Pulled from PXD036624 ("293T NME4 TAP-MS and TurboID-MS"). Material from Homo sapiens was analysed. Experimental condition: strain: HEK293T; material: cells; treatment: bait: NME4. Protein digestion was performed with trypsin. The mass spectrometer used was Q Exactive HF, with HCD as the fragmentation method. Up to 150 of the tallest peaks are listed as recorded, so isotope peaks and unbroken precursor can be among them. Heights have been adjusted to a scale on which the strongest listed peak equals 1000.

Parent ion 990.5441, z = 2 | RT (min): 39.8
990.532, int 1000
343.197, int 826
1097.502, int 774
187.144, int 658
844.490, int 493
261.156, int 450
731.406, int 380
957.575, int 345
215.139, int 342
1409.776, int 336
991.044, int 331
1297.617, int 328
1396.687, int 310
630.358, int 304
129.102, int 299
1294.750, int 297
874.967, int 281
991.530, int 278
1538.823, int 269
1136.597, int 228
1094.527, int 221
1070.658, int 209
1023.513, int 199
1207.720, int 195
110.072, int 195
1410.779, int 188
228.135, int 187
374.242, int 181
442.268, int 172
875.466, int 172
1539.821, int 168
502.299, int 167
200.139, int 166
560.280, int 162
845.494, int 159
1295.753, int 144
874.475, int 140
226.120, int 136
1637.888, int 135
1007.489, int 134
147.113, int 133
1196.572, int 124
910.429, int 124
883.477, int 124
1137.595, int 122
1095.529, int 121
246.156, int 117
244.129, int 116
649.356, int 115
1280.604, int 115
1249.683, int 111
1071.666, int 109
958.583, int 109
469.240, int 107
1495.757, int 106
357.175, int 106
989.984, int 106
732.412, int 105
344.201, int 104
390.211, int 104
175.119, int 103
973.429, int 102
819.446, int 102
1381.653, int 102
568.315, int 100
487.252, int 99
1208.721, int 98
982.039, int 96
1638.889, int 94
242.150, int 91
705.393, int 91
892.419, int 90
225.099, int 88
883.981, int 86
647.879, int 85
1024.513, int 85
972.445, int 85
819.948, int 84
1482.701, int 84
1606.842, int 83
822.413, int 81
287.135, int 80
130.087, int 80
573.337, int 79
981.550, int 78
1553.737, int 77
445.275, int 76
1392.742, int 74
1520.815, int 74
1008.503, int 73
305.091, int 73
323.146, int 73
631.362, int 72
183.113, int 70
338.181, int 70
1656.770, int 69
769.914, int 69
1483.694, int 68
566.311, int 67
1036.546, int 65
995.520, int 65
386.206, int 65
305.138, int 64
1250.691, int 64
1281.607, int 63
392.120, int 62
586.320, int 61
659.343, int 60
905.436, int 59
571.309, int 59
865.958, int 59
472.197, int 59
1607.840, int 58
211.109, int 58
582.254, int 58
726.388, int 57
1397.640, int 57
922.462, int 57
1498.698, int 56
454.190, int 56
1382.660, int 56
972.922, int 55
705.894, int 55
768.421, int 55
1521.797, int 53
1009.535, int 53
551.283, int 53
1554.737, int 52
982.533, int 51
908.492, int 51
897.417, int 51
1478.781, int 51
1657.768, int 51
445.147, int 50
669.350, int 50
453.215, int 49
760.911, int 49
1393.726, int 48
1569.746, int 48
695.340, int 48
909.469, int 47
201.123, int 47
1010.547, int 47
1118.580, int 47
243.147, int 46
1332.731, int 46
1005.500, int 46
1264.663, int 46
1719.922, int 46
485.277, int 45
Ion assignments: imm(H) 110.07; y1-H2O 129.10; y1-NH3 130.09; y1 147.11; a2 187.14; QV-CO internal 200.14; b2 215.14; SH internal 225.10; QV internal 228.14; IQ internal 242.15; y2-H2O 243.15; y2-NH3 244.13; y2 261.16; TGAG internal 287.14; SHL internal 338.18; b3 343.20; b3 13C 344.20; QVE internal 357.18; y3 374.24; b4 442.27; y4 445.28; y5-NH3 485.28; y5 502.30; b5 571.31; y6 573.34; y7 630.36; y7 13C 631.36; y13++ 647.88; y14++ 705.39; y14++ 13C 705.89; y8 731.41; y8 13C 732.41; y15-H2O++ 760.91; y15++ 769.91; y16++ 819.45; y16++ 13C 819.95; y9 844.49; y9 13C 845.49; y17-H2O++ 874.48; y17-NH3++ 874.97; y17-NH3++ 13C 875.47; y17++ 883.48; y17++ 13C 883.98; b8-H2O 892.42; b18-H2O++ 908.49; b8 910.43; y10 957.58; y10 13C 958.58; parent-NH3++ 982.04; parent-NH3++ 13C 982.53; a9 995.52; b9-H2O 1005.50; b9 1023.51; b9 13C 1024.51; y11 1070.66; y11 13C 1071.67; b10-H2O 1118.58; b10 1136.60; b10 13C 1137.60; y12 1207.72; y12 13C 1208.72; b11 1249.68; b11 13C 1250.69; y13 1294.75; y13 13C 1295.75; y14-NH3 1392.74; y14 1409.78; y14 13C 1410.78; b14 1478.78; y15-H2O 1520.82; y15-NH3 1521.80; y15 1538.82; y15 13C 1539.82; b16 1606.84; b16 13C 1607.84; y16 1637.89; y16 13C 1638.89; b17 1719.92
Top candidate: TIQVEN(deam)SHLILTGAGALNK (prob. 99%)
PTMs: deamidation on N6
Precursor error: +2.5 ppm
Share of listed intensity explained: 60%
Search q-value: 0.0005
Protein match: Acetyl-CoA carboxylase 1 (ACACA, Q13085)
Protein's organism: Homo sapiens
Measured neutral mass: 1979.074 Da
Order taken from the database: T1-I2